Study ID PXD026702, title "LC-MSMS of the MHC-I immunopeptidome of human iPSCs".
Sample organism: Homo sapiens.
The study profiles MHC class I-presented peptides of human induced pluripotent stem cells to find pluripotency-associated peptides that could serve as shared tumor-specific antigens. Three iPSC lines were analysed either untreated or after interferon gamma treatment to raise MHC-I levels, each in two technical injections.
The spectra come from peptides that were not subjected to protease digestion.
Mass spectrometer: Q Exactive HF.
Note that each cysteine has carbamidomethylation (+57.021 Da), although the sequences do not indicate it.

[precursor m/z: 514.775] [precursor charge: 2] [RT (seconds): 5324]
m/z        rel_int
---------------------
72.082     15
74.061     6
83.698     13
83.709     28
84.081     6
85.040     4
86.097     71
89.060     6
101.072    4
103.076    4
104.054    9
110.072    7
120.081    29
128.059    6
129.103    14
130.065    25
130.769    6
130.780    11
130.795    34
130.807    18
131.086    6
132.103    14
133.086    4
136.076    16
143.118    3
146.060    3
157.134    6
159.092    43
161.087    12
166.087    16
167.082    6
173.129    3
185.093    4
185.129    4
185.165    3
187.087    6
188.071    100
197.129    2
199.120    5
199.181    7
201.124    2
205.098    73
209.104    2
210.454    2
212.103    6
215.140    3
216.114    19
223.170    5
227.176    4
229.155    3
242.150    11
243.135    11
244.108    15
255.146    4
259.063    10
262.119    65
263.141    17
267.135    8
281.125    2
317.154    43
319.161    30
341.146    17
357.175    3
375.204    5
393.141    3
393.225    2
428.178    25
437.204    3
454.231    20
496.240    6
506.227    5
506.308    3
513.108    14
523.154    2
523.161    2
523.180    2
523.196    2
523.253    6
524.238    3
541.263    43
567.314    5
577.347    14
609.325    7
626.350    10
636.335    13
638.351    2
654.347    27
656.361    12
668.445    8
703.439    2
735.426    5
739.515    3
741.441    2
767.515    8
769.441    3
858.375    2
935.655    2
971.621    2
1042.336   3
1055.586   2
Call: SPNELILGW (confident)
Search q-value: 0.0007 | Protein's organism: Homo sapiens | Precursor neutral mass: 1027.535 Da | Residues the ladder does not order: S1-P2, N3-E4
Assignments: 86.097 -> imm. L/I, 159.092 -> imm. W, 167.082 -> b2-H2O, 185.093 -> b2, 187.087 -> y1-H2O, 205.098 -> y1, 244.108 -> y2-H2O, 262.119 -> y2, 281.125 -> b3-H2O, 341.146 -> PNE internal, 357.175 -> NEL internal, 375.204 -> y3, 428.178 -> b4, 454.231 -> PNEL internal, 523.253 -> b5-H2O, 524.238 -> b5-NH3, 541.263 -> b5, 567.314 -> PNELI internal, 626.350 -> a6, 636.335 -> b6-H2O, 654.347 -> b6